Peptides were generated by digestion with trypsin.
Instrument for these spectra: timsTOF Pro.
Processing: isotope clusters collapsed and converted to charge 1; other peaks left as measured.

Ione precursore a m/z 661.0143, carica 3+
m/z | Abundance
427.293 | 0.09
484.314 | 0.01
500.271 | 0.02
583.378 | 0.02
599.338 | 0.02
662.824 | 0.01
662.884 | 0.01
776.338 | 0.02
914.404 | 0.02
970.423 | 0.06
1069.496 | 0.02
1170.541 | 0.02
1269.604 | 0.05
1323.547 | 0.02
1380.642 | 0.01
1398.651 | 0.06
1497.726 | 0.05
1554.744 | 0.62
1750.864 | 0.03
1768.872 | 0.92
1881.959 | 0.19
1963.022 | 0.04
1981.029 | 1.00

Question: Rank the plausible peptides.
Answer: VIK(hib)GVEVTVGHEQEEGGK
Match probability: 0.90
Not ruled out: none

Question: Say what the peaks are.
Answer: 427.293 -> b3, 484.314 -> b4, 500.271 -> internal K(hib)GVE, 583.378 -> b5, 776.338 -> y7, 970.423 -> y9, 1069.496 -> y10, 1170.541 -> y11, 1269.604 -> y12, 1380.642 -> y13-H2O, 1398.651 -> y13, 1497.726 -> y14, 1554.744 -> y15, 1750.864 -> y16-H2O, 1768.872 -> y16, 1881.959 -> y17, 1981.029 -> precursor